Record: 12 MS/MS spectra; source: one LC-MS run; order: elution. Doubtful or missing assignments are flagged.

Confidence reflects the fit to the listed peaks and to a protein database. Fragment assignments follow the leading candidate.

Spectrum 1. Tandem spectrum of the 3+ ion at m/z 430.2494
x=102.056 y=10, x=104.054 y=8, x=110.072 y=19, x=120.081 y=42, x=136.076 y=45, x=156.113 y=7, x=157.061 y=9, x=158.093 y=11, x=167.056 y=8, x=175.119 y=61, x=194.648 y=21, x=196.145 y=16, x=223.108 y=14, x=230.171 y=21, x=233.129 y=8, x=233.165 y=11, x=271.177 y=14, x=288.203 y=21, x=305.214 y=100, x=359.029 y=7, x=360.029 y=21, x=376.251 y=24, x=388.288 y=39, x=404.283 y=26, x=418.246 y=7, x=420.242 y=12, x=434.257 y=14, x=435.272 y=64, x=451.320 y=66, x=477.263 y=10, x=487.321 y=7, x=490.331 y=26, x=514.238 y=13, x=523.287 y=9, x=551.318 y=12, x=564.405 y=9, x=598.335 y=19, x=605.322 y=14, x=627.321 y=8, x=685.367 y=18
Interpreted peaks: 175.119 is y1 +R, 288.203 is y2 +L, 435.272 is y3 +F, 598.335 is y4 +Y, 685.367 is y5 +S, 490.331 is b2 +K[+304.2071]G, 158.093 is y1-NH3, 271.177 is y2-NH3, 418.246 is y3-NH3, 120.081 is immonium F, 136.076 is immonium Y, 305.214 is tag ion
Peptide call: K[+304.2071]GNSYFLR, 0.65 or [+304.2071]-KGNSYFLR, 0.30

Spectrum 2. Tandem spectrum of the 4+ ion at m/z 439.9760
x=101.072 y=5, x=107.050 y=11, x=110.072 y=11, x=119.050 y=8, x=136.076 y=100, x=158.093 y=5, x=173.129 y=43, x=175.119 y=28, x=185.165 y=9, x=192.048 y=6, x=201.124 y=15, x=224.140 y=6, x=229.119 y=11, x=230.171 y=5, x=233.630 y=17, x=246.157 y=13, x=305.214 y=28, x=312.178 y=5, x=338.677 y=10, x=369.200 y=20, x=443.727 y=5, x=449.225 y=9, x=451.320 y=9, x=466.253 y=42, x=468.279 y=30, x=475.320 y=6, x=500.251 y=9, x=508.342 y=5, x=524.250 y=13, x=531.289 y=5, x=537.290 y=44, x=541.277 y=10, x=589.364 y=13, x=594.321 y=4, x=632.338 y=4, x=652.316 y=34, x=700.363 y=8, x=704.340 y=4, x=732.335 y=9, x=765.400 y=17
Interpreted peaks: 175.119 is y1 +R, 312.178 is y2 +H, 369.200 is y3 +G, 466.253 is y4 +P, 233.630 is y4++, 537.290 is y5 +A, 652.316 is y6 +D, 765.400 is y7 +I, 468.279 is b1 +[+304.2071]-Y, 158.093 is y1-NH3, 449.225 is y4-NH3, 173.129 is internal TV-CO, 201.124 is internal TV, 229.119 is internal ID, 110.072 is immonium H, 136.076 is immonium Y, 305.214 is tag ion
Peptide call: [+304.2071]-YYC[+57.0215]TVIDAPGHR at M+1, 0.99
Bonds covered: 8 of 11
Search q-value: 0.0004

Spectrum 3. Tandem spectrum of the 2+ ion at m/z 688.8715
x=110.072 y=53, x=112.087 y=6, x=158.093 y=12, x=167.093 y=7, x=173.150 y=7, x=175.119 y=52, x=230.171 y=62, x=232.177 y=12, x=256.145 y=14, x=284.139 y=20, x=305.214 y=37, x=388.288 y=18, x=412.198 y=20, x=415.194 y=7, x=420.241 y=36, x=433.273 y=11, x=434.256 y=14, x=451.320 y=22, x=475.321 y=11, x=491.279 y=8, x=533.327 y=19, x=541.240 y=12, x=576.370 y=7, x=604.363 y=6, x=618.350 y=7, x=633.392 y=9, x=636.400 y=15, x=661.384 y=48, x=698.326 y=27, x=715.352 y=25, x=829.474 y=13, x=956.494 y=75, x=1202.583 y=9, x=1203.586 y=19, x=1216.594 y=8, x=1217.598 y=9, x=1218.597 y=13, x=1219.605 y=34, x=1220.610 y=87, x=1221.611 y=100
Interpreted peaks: 175.119 is y1 +R, 715.352 is y5, 956.494 is y7 +IQ, 420.241 is b1 +[+304.2071]-D, 533.327 is b2 +I, 661.384 is b3 +Q, 158.093 is y1-NH3, 415.194 is y3-NH3, 698.326 is y5-NH3, 633.392 is a3, 412.198 is internal QPW, 541.240 is internal PWQE, 112.087 is immonium R-NH3, 305.214 is tag ion
Peptide call: [+304.2071]-DIQPWQER at M+1, 0.95
Bonds covered: 4 of 7
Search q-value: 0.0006

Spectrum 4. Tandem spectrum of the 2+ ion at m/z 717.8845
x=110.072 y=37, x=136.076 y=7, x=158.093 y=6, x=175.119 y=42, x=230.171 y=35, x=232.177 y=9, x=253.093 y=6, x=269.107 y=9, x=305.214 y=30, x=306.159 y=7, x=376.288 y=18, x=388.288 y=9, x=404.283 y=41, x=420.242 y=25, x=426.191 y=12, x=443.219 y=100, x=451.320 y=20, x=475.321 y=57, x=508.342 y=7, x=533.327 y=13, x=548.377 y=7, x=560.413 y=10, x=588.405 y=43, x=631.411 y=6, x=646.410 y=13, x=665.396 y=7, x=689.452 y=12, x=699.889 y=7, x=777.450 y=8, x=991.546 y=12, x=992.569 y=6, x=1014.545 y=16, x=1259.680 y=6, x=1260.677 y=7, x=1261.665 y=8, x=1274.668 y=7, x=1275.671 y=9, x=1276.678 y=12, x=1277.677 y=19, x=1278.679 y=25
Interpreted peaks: 175.119 is y1 +R, 306.159 is y2 +M, 443.219 is y3 +H, 420.242 is b1 +[+304.2071]-D, 533.327 is b2 +I, 646.410 is b3 +I, 777.450 is b4 +M, 991.546 is b6 +VD, 158.093 is y1-NH3, 426.191 is y3-NH3, 110.072 is immonium H, 305.214 is tag ion
Peptide call: [+304.2071]-DIIMVDHMR at M+1, 0.99
Bonds covered: 7 of 8
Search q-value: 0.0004

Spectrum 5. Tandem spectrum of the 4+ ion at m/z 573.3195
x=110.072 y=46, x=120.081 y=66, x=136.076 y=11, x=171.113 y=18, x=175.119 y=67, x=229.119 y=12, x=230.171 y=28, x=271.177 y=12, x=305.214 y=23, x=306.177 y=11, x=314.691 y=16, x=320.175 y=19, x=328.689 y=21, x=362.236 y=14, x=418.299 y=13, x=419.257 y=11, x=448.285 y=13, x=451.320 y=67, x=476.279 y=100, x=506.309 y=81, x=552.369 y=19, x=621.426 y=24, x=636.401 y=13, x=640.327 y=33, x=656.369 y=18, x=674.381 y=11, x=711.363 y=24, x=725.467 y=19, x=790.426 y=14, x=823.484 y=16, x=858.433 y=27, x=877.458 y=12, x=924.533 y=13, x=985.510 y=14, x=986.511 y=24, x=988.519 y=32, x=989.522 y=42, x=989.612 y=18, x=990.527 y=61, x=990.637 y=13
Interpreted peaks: 451.320 is y1 +K[+304.2071], 621.426 is y3 +GI, 823.484 is y5 +SN[+0.9840], 924.533 is y6 +T, 362.236 is b1 +[+304.2071]-G, 476.279 is b2 +N, 674.381 is b4 +PT, 656.369 is b4-H2O, 448.285 is a2, 110.072 is immonium H, 305.214 is tag ion
Peptide call: [+304.2071]-GNPTVEVDIHTSN[+0.9840]GIK[+304.2071], 0.90
Bonds covered: 7 of 15
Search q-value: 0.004

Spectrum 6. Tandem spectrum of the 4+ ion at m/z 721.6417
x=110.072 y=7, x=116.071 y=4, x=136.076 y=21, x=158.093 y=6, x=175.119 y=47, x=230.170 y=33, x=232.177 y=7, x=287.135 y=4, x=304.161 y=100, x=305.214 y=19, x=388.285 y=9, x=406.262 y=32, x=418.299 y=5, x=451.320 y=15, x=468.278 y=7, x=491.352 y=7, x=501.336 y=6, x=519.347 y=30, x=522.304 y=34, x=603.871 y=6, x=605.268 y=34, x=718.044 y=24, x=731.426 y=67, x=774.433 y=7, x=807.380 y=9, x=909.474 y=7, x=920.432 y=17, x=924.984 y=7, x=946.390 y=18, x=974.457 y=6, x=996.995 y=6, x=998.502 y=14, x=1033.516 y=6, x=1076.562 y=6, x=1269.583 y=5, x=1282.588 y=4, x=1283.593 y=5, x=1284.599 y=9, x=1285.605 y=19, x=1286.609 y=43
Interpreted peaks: 175.119 is y1 +R, 304.161 is y2 +E, 605.268 is y4 +WD, 946.390 is y7 +PED, 1076.562 is y12++, 718.044 is y12+++, 406.262 is b1 +[+304.2071]-T, 519.347 is b2 +I, 731.426 is b4 +PD, 158.093 is y1-NH3, 287.135 is y2-NH3, 501.336 is b2-H2O, 491.352 is a2, 774.433 is internal PEDK[+304.2071], 305.214 is tag ion
Peptide call: [+304.2071]-TIPDPEDK[+304.2071]K[+304.2071]PEDWDER at M+1, 0.90
Bonds covered: 7 of 15
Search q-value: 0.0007

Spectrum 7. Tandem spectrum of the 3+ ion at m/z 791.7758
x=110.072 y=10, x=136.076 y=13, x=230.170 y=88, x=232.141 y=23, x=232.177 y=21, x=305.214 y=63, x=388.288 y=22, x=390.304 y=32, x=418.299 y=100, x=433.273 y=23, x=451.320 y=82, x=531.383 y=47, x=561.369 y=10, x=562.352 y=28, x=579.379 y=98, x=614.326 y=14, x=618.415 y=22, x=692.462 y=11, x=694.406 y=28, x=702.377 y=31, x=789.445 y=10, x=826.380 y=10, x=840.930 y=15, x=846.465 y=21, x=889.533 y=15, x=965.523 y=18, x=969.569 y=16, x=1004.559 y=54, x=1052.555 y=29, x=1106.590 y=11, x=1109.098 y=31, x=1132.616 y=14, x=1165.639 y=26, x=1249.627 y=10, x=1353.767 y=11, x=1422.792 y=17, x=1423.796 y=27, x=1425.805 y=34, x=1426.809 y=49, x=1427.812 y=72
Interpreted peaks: 451.320 is y1 +K[+304.2071], 579.379 is y2 +Q, 692.462 is y3 +I, 969.569 is y5 +YN, 433.273 is b1 +[+304.2071]-Q, 702.377 is b10++, 840.930 is b12++ +YN, 561.369 is y2-H2O, 562.352 is y2-NH3, 136.076 is immonium Y, 305.214 is tag ion
Peptide call: [+304.2071]-QLEDGRTLADYNIQK[+304.2071] at M+1, 0.90
Bonds covered: 5 of 14
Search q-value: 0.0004

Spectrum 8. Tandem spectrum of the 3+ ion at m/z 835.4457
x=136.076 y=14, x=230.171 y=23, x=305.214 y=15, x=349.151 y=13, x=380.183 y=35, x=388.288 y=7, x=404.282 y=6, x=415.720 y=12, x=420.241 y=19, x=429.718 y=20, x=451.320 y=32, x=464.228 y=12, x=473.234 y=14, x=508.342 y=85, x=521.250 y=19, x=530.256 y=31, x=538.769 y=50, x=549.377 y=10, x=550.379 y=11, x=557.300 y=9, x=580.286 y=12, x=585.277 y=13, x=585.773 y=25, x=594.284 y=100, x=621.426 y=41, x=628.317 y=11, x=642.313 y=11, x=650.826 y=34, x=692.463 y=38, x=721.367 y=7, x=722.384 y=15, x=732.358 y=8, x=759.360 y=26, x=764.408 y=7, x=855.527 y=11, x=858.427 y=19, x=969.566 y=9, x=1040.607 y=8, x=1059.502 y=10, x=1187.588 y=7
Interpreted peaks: 451.320 is y1 +K[+304.2071], 508.342 is y2 +G, 621.426 is y3 +I, 692.463 is y4 +A, 855.527 is y5 +Y, 969.566 is y6 +N, 1040.607 is y7 +A, 420.241 is b1 +[+304.2071]-D, 557.300 is b2 +H, 759.360 is b4 +SD, 380.183 is b4++, 858.427 is b5 +V, 429.718 is b5++, 473.234 is b6++ +S, 1059.502 is b7 +N, 530.256 is b7++, 594.284 is b8++ +Q, 650.826 is b9++ +L, 732.358 is b10++ +Y, 464.228 is b6-H2O++, 521.250 is b7-H2O++, 585.277 is b8-H2O++, 585.773 is b8-NH3++, 642.313 is b9-NH3++, 349.151 is internal YAN, 136.076 is immonium Y, 305.214 is tag ion
Peptide call: [+304.2071]-DHSDVSNQLYANYAIGK[+304.2071] at M+1, 0.99
Bonds covered: 15 of 16
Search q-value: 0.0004

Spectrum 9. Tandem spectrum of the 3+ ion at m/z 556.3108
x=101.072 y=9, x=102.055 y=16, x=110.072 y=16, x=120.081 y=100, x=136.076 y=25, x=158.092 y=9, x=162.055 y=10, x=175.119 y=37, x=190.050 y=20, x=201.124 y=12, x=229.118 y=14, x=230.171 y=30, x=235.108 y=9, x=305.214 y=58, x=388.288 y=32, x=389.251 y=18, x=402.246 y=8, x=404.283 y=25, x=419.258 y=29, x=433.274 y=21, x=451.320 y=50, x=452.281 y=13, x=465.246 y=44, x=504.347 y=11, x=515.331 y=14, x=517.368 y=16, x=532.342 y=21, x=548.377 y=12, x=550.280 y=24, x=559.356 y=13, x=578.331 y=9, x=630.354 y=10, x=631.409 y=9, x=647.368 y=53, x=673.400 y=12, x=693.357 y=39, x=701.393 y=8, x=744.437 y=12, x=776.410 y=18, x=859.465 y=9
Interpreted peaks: 175.119 is y1 +R, 389.251 is y3 +IT, 559.356 is y5 +GI, 673.400 is y6 +N, 744.437 is y7 +A, 859.465 is y8 +D, 465.246 is b1 +[+304.2071]-C[+57.0215], 578.331 is b2 +I, 693.357 is b3 +D, 158.092 is y1-NH3, 305.214 is tag ion
Peptide call: [+304.2071]-C[+57.0215]IDLDANGIITR at M+2, 0.90
Bonds covered: 9 of 11
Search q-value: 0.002

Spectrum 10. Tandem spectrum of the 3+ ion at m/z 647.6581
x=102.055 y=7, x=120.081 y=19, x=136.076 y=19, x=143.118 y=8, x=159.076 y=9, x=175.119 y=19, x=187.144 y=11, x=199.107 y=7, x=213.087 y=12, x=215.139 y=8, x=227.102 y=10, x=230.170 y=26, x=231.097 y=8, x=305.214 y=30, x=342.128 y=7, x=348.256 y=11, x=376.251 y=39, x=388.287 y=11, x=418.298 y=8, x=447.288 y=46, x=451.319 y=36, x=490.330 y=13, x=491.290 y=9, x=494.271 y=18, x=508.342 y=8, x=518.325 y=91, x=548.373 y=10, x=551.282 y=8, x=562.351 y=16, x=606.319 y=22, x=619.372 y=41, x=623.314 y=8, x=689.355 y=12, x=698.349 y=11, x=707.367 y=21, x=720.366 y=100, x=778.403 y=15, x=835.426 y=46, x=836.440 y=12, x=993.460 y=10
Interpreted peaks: 175.119 is y1 +R, 494.271 is y4 +TFA, 623.314 is y5 +E, 720.366 is y6 +P, 993.460 is y9 +SAD, 491.290 is b1 +[+304.2071]-W, 606.319 is b2 +D, 707.367 is b3 +T, 778.403 is b4 +A, 835.426 is b5 +G, 689.355 is b3-H2O, 342.128 is internal DPE, 102.055 is immonium E, 120.081 is immonium F, 305.214 is tag ion
Peptide call: [+304.2071]-WDTAGLSADPETFAR, 0.99
Bonds covered: 10 of 14
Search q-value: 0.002

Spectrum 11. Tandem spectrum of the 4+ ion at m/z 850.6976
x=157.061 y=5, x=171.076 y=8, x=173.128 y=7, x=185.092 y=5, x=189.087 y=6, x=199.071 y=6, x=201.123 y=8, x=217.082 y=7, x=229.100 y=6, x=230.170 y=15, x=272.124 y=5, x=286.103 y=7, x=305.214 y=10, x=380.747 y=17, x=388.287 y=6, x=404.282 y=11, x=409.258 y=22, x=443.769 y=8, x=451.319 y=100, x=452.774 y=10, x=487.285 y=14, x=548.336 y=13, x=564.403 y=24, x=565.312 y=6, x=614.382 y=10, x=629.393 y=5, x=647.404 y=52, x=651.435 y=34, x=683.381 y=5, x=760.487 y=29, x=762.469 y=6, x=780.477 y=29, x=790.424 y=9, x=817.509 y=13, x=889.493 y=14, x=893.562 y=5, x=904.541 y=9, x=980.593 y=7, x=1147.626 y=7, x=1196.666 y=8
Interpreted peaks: 451.319 is y1 +K[+304.2071], 564.403 is y2 +L, 651.435 is y3 +S, 780.477 is y4 +E, 893.562 is y5 +I, 980.593 is y6 +S, 1196.666 is y8 +SE, 404.282 is b1 +[+304.2071]-V, 548.336 is b3 +GS, 647.404 is b4 +V, 760.487 is b5 +L, 817.509 is b6 +G, 904.541 is b7 +S, 762.469 is y4-H2O, 629.393 is b4-H2O, 1147.626 is b10-H2O, 171.076 is internal TS-H2O, 173.128 is internal VT-CO, 189.087 is internal TS, 199.071 is internal SE-H2O, 201.123 is internal VT, 217.082 is internal SE, 305.214 is tag ion
Peptide call: [+304.2071]-VGSVLGSSSSVTSTTSESAATSESIESLK[+304.2071] at M+3, 0.90
Bonds covered: 13 of 28

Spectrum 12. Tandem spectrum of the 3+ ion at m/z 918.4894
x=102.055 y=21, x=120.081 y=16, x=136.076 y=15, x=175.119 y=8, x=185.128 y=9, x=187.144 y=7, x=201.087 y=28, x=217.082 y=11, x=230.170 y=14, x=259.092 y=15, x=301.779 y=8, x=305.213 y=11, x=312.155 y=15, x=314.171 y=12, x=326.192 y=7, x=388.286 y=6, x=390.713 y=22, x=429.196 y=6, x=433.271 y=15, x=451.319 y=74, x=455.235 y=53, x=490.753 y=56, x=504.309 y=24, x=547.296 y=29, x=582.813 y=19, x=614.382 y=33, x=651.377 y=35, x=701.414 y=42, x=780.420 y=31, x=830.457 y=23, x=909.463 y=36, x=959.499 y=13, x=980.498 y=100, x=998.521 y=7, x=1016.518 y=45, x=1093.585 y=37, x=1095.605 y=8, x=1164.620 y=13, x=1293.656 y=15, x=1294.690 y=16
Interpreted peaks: 451.319 is y1 +K[+304.2071], 614.382 is y2 +Y, 701.414 is y3 +S, 830.457 is y4 +E, 959.499 is y5 +E, 1016.518 is y6 +G, 433.271 is b1 +[+304.2071]-Q, 504.309 is b2 +A, 651.377 is b3 +F, 780.420 is b4 +E, 909.463 is b5 +E, 980.498 is b6 +A, 1093.585 is b7 +I, 1164.620 is b8 +A, 1293.656 is b9 +E, 185.128 is internal AI, 201.087 is internal EA, 217.082 is internal DT, 259.092 is internal EE, 314.171 is internal EAI, 429.196 is internal AELD, 102.055 is immonium E, 120.081 is immonium F, 136.076 is immonium Y, 305.213 is tag ion
Peptide call: [+304.2071]-QAFEEAIAELDTLGEESYK[+304.2071] at M+2, 0.90
Bonds covered: 15 of 18
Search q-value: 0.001

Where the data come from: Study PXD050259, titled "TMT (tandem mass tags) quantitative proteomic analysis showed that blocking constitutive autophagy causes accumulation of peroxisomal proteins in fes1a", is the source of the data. Sample source (organism): Arabidopsis thaliana. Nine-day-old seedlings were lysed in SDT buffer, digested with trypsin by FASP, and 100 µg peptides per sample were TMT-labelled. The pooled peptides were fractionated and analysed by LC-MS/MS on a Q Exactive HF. Conditions of this sample: material: seedlings; medium: MS solid medium. Digestion was done with trypsin. Fragmentation was carried out by HCD, with Q Exactive HF as the instrument.